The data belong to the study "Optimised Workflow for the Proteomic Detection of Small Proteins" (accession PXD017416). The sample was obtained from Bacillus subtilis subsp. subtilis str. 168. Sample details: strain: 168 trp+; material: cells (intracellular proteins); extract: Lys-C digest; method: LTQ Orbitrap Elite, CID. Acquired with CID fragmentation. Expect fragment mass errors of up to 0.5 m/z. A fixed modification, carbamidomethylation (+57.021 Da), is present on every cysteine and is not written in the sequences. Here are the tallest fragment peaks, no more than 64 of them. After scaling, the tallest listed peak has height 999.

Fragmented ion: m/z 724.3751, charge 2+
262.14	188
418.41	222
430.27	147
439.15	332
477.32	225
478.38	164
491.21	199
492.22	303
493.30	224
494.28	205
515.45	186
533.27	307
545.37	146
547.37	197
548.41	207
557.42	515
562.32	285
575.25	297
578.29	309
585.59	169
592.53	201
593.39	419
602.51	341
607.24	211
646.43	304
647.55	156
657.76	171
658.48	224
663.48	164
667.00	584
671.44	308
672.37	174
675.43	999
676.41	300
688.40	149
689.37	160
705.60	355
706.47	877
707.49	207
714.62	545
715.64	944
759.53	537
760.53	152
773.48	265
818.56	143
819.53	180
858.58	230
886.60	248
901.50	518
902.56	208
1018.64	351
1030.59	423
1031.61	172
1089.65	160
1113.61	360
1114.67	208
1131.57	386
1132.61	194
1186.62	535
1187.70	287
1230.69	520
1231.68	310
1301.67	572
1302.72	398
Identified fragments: 418.41 y4+, 545.37 b4-NH3+, 547.37 y5+, 562.32 b4+, 646.43 y11++, 658.48 b5-NH3+ or y6-H2O+, 675.43 b5+, 676.41 y6+, 715.64 precursor-H2O++, 773.48 y7+, 886.60 y8+, 901.50 b7+, 902.56 b7+ iso1, 1030.59 b8+, 1031.61 b8+ iso1, 1113.61 b9-H2O+, 1114.67 b9-H2O+ iso1, 1131.57 b9+, 1132.61 b9+ iso1, 1230.69 b10+, 1231.68 b10+ iso1, 1301.67 b11+, 1302.72 b11+ iso1
Candidate: RFEELPEETVAK [very strong, 99%]
Modifications: none | Calculated monoisotopic mass: 1446.7355 Da | Backbone bonds with an ion: 9 of 11 | From protein: Iron-sulfur cluster carrier protein (salA, P50863) | Protein positions: 77-88 | Organism: Bacillus subtilis | Measured neutral mass: 1446.736 Da | Termini: one end was not made by the enzyme